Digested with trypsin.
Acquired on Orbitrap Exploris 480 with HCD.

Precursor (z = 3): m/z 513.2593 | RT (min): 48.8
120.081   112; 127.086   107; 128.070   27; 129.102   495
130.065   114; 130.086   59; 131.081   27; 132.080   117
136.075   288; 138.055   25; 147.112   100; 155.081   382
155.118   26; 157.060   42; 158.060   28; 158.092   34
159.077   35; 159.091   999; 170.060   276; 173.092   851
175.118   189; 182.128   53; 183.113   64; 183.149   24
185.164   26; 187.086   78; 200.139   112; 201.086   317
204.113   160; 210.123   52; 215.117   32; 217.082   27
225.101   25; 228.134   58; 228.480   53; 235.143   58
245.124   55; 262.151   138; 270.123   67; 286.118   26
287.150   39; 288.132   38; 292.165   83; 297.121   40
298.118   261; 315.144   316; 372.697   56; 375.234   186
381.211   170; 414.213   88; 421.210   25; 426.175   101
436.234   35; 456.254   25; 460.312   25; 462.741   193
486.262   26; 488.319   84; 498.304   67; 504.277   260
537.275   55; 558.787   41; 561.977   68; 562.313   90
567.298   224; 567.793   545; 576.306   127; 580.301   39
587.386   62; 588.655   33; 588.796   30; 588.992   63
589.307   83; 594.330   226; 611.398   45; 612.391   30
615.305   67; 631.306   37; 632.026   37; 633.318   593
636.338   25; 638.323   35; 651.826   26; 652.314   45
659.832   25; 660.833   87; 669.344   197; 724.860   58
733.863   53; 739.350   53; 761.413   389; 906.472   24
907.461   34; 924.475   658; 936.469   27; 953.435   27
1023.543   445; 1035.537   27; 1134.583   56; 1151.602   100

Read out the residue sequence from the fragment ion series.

Precursor m/z = 513.2593, charge = 3+, neutral mass = 1536.756 Da.

y series, C-terminal end first, starting from the mass of water plus a proton (19.018):
y1 175.118: +156.100 = R
y2 262.151: +87.033 = S
y3 375.234: +113.083 = L/I
y4 504.277: +129.043 = E
y5 633.318: +129.041 = E
y6 761.413: +128.095 = K
y7 924.475: +163.062 = Y
y8 1023.543: +99.068 = V
y9 1151.602: +128.059 = Q
Difference between MH+ and the last y ion: 386.16 = a gap (residues unknown)

Putting the steps together: [gap 386.16]QVYKEELSR. This is not a full sequence. Mass does not tell L from I, so L stands for either.

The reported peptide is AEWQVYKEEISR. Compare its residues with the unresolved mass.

Gap 386.16 -> AEW (386.159)
Its calculated mass is 1536.757 Da, and the precursor gives 1536.756.

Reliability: 0.99
Fragment annotation: 175.118 = y1 | 262.151 = y2 | 375.234 = y3 | 504.277 = y4 | 633.318 = y5 | 761.413 = y6 | 381.211 = y6²⁺ | 924.475 = y7 | 462.741 = y7²⁺ | 1023.543 = y8 | 1151.602 = y9 | 576.306 = y9²⁺ | 669.344 = y10²⁺ | 733.863 = y11²⁺ | 201.086 = b2 | 158.092 = y1-NH3 | 245.124 = y2-NH3 | 486.262 = y4-H2O | 615.305 = y5-H2O | 372.697 = y6-NH3²⁺ | 906.472 = y7-H2O | 1134.583 = y9-NH3 | 567.298 = y9-H2O²⁺ | 567.793 = y9-NH3²⁺ | 660.833 = y10-NH3²⁺ | 724.860 = y11-H2O²⁺ | 173.092 = a2 | 200.139 = internal QV-CO | 228.134 = internal QV | 287.150 = internal WQ-CO | 292.165 = internal YK | 315.144 = internal WQ | 414.213 = internal WQV | 421.210 = internal YKE | 136.075 = imm. Y | 159.091 = imm. W